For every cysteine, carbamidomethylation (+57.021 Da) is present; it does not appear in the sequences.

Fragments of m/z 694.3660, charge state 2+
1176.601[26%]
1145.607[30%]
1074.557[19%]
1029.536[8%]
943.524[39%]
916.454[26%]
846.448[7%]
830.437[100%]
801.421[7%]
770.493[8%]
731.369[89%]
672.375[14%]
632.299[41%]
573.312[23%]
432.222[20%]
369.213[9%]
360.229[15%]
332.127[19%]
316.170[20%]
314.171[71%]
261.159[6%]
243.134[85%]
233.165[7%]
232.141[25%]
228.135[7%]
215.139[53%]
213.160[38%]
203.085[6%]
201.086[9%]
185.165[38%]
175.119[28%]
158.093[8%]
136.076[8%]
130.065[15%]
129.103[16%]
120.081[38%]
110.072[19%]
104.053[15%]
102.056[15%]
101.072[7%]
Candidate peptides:
1) LEAMLVVAEAEGR, 0.99
Chemical formula: C59H102N16O20S; Calculated monoisotopic mass: 1386.7177 Da; Precursor error: -0.2 ppm; Explained intensity: 67%; Cleavages seen: 9 of 12; Residues the ladder does not order: L1-E2, A8-E9, A10-E11
Assignments: {"175.119": "y1", "232.141": "y2", "432.222": "y4", "632.299": "y6", "731.369": "y7", "830.437": "y8", "943.524": "y9", "1074.557": "y10", "1145.607": "y11", "243.134": "b2", "314.171": "b3", "158.093": "y1-17", "215.139": "a2", "201.086": "int. EA", "203.085": "int. AM", "316.170": "int. AML", "332.127": "int. EAM", "102.056": "imm(E)", "104.053": "imm(M)"}
Apparently also in the isolation window: IVFLDEVGAGVNR (2+), giving b2 213.160, b3 360.229, y6 573.312, y7 672.375, y8 801.421, y9 916.454, y10 1029.536, y11 1176.601

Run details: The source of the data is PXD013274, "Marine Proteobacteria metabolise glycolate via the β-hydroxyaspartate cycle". The sample material stems from Paracoccus denitrificans PD1222. The protein sample was treated with trypsin for digestion. Mass spectrometer used: Q Exactive.